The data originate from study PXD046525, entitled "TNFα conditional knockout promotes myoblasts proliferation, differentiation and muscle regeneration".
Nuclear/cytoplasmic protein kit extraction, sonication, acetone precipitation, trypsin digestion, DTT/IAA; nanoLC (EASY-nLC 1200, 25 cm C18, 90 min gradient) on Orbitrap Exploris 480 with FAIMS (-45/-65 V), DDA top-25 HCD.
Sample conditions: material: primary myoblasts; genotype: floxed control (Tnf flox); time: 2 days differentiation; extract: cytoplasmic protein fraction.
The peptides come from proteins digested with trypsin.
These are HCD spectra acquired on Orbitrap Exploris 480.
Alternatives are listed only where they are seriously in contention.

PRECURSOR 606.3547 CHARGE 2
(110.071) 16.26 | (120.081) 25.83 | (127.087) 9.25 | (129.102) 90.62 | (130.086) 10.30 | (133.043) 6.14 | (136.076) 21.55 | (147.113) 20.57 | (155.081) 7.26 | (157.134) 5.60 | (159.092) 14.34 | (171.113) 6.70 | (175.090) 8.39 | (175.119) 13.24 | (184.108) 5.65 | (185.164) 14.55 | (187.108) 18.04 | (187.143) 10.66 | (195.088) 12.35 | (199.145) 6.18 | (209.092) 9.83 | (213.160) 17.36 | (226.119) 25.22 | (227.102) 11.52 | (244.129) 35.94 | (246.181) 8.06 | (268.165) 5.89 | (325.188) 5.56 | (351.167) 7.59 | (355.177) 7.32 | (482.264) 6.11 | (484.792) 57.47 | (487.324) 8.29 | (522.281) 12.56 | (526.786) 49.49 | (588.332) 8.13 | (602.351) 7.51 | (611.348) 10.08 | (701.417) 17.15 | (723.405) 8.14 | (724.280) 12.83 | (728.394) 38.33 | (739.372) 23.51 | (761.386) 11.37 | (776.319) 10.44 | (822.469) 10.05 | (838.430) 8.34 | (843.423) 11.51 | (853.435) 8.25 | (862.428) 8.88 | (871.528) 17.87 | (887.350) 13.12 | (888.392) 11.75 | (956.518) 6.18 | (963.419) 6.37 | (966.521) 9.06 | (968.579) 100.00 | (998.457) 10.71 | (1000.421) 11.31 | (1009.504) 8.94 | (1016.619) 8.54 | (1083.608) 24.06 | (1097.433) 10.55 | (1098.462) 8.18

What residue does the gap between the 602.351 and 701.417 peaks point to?
Subtraction gives 99.066, which matches the residue mass of valine (V) (99.068).

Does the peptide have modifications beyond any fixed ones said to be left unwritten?
No, there is none to report.

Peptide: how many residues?
Peptide length = 11 residues.

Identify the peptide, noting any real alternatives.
{"KDPGLVDQLVK": "99%"}

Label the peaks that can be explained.
| m/z | ion |
|---|---|
| 129.10 | y1-H2O |
| 130.09 | y1-NH3 |
| 147.11 | y1 |
| 226.12 | b2-H2O |
| 227.10 | b2-NH3 |
| 244.13 | b2 |
| 246.18 | y2 |
| 268.17 | int(PGL) |
| 482.26 | int(PGLVD) |
| 484.79 | y9^2+ |
| 487.32 | y4 |
| 602.35 | y5 |
| 701.42 | y6 |
| 853.44 | b8 |
| 871.53 | y8 |
| 966.52 | b9 |
| 968.58 | y9 |
| 1083.61 | y10 |